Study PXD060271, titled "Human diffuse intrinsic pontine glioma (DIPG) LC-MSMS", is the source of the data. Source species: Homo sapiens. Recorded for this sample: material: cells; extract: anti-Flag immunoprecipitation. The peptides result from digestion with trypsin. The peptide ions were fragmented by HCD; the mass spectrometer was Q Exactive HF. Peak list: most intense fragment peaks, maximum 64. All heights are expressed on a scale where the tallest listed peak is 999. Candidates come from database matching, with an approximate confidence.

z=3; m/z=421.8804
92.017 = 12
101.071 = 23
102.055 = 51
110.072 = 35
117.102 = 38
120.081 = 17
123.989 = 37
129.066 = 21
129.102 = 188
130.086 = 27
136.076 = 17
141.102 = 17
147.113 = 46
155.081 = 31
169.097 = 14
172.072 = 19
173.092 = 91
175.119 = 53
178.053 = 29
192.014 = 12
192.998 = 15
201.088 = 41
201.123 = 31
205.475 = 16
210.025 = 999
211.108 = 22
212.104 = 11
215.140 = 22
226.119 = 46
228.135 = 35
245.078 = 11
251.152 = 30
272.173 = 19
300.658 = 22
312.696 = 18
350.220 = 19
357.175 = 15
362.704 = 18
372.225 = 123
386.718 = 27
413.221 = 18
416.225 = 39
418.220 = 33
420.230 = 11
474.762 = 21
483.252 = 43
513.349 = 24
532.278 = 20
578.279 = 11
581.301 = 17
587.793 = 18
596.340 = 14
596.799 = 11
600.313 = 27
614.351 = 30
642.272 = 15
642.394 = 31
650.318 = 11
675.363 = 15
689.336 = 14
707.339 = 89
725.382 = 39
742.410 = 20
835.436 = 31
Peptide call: AEDIKGTEC[Propionamide]VK
Confidence in the match: 75%
Could also be: nothing close
Measured neutral mass: 1262.619 Da
Peak labels: 102.055 = immonium E, 129.102 = y1-H2O, 130.086 = y1-NH3, 147.113 = y1, 173.092 = a2, 201.088 = b2, 418.220 = y7²⁺, 420.230 = y3, 474.762 = y8²⁺, 532.278 = y9²⁺, 587.793 = y10-H2O²⁺, 596.799 = y10²⁺, 650.318 = y5, 689.336 = y6-H2O, 707.339 = y6, 835.436 = y7